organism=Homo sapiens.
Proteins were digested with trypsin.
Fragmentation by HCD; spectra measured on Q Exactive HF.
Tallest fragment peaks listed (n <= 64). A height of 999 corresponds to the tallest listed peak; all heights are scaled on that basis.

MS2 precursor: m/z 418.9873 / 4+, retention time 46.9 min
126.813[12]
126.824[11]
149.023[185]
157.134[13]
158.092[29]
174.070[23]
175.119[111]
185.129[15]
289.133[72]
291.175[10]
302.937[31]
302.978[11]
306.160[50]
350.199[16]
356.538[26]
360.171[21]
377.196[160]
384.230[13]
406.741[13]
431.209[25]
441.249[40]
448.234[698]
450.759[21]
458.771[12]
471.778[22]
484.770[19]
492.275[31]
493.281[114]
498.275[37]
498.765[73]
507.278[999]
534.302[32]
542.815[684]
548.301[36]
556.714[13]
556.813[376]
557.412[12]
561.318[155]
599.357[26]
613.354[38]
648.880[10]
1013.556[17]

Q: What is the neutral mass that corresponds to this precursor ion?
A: 1671.920 Da, which is the difference m/z − 1.00728 multiplied by 4.

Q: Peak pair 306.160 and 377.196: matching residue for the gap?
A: The spacing comes out at 71.036. That corresponds to alanine (A), residue mass 71.037.

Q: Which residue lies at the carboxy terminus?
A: R (arginine).

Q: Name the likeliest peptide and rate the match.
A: RKREELSNVLAAMR (secure, 99%)

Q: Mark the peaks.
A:
  507.28 b8 2+
  448.23 y4
  556.81 b9 2+
  377.20 y3
  561.32 y5
  175.12 y1
  498.77 b8-NH3 2+
  289.13 y2-NH3
  306.16 y2
  441.25 b7-H2O 2+
  613.35 b10 2+
  498.28 b8-H2O 2+
  548.30 b9-NH3 2+
  158.09 y1-NH3
  431.21 y4-NH3
  360.17 y3-NH3
  1013.56 b8
  350.20 b5 2+
  185.13 LA internal
  157.13 LA-CO internal
  406.74 b6 2+
  648.88 b11 2+

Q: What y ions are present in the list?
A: y1, y2, y3, y4 and y5.

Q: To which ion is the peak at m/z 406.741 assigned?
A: m/z 406.741 is identified as b6 2+, representing the first 6 residues (RKREEL), charge 2+.

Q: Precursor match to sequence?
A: Error -0.1 ppm vs. calculated m/z 418.9873.